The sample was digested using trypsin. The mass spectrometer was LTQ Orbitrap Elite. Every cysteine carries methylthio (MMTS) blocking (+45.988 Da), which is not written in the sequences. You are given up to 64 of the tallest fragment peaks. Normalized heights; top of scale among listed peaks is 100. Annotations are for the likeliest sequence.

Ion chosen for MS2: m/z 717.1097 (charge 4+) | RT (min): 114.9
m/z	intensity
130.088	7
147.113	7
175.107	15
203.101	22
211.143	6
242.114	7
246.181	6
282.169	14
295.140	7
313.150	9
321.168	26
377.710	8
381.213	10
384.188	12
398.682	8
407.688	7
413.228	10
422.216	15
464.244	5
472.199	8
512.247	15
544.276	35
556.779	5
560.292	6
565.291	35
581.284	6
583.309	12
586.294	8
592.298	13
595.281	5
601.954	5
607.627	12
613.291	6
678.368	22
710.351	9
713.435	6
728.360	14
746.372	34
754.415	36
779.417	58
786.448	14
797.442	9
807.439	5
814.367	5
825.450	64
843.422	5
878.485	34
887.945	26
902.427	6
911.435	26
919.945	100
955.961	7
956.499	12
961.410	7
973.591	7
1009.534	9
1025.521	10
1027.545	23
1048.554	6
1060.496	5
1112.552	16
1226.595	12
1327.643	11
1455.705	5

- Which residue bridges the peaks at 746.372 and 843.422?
  The gap comes to 97.050. The residue that fits is proline (P), residue mass 97.053.

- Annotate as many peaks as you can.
  y1-17 = 130.088, y1 = 147.113, a2 = 175.107, b2 = 203.101, internal-PL = 211.143, internal-PGS = 242.114, y2 = 246.181, internal-APGS = 313.150, internal-PPSV = 381.213, internal-PGSAA = 384.188, internal-PGSAAQ = 512.247, internal-PPSVY = 544.276, y10^2 = 556.779, b6 = 583.309, y6 = 678.368, y13^2 = 728.360, b7 = 746.372, y7 = 779.417, b8 = 843.422, y8 = 878.485, y18-64^2 = 887.945, y18-17^2 = 911.435, y18^2 = 919.945, b10-18 = 1009.534, y9 = 1025.521, b10 = 1027.545, y10-64 = 1048.554, y10 = 1112.552, y11 = 1226.595, y12 = 1327.643, y13 = 1455.705

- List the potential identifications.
  TTPPSVYPLAPGSAAQTNSM[Oxidation]VTLGCLVK [very high, 99%]

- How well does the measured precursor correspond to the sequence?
  Taking 717.1103 as the calculated m/z, the error equals -0.9 ppm.

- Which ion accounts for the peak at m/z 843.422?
  m/z 843.422 is assigned as b8, that is, the first 8 residues (TTPPSVYP), charge 1+.

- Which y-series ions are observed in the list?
  y1, y2, y6, y7, y8, y9, y10, y11, y12, y13 and y18.

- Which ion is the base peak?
  The identity of the m/z 919.945 peak is y18^2: the last 18 residues (PGSAAQTNSMVTLGCLVK), charge 2+.